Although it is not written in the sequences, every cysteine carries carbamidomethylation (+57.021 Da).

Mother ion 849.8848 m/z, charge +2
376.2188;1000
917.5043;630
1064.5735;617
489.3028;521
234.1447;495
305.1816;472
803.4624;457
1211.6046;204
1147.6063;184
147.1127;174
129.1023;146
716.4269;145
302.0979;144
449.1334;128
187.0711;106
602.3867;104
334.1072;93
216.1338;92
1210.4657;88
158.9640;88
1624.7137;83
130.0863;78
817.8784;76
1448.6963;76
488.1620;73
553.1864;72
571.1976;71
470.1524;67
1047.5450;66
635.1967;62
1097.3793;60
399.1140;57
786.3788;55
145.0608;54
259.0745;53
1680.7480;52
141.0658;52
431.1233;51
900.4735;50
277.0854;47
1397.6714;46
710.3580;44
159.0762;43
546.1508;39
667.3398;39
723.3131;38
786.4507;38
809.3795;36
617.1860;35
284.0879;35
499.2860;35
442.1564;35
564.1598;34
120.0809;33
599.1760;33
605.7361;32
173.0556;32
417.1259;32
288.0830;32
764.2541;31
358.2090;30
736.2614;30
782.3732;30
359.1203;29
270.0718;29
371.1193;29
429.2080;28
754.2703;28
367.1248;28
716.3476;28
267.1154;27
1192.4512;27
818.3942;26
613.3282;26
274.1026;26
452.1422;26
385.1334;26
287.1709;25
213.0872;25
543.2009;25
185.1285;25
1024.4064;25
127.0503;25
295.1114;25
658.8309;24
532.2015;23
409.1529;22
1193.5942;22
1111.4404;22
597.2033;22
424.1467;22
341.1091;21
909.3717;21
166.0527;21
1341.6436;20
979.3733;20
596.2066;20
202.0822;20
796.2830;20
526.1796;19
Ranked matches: {"ADN(deam)GEM(ox)FNSNIIAASK": "high"}
Mods: deamidation on N3 and oxidation on M6; Calculated mass: 1697.7567 Da; Error: -1.0 ppm; Matched intensity: 81%; Backbone bonds with an ion: 14 of 15; Taxon: Nitrososphaera viennensis; Order not fixed by the main ion series: A1-D2
Peaks accounted for:
mz,ion
147.1127,y1+
234.1447,y2+
305.1816,y3+
376.2188,y4+
489.3028,y5+
602.3867,y6+
716.4269,y7+
803.4624,y8+
917.5043,y9+
1064.5735,y10+
1211.6046,y11+
1397.6714,y13+
187.0711,b2+
302.0979,b3+
359.1203,b4+
488.1620,b5+
635.1967,b6+
1097.3793,b10+
1210.4657,b11+
129.1023,y1-H2O+
130.0863,y1-NH3+
216.1338,y2-H2O+
287.1709,y3-H2O+
358.2090,y4-H2O+
900.4735,y9-NH3+
1047.5450,y10-NH3+
1147.6063,y11-CH4SO+
1193.5942,y11-H2O+
1448.6963,y14-CH4SO+
284.0879,b3-H2O+
341.1091,b4-H2O+
470.1524,b5-H2O+
571.1976,b6-CH4SO+
617.1860,b6-H2O+
764.2541,b7-H2O+
1192.4512,b11-H2O+
159.0762,a2+
274.1026,a3+
145.0608,int. N(deam)G-CO
173.0556,int. N(deam)G
185.1285,int. IA
202.0822,int. NS
259.0745,int. EM(ox)-H2O
267.1154,int. M(ox)F-CO
277.0854,int. EM(ox)
288.0830,int. DN(deam)G
295.1114,int. M(ox)F
334.1072,int. GEM(ox)
409.1529,int. M(ox)FN
417.1259,int. DN(deam)GE
429.2080,int. NSNI
449.1334,int. N(deam)GEM(ox)
120.0809,imm(F)

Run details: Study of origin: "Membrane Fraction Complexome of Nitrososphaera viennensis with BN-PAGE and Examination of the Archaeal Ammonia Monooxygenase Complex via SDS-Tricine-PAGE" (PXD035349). Source species: Nitrososphaera viennensis EN76. Experimental condition: strain: EN76; material: membrane fraction; medium: freshwater medium with ammonium chloride and pyruvate; setting: continuous bioreactor culture; extract: n-dodecyl-beta-D-maltoside solubilised membrane proteins, gel bands. The proteins had been digested by trypsin. These spectra were measured on Q Exactive HF. Fragment peaks have been charge-reduced to 1+ wherever their charge could be determined.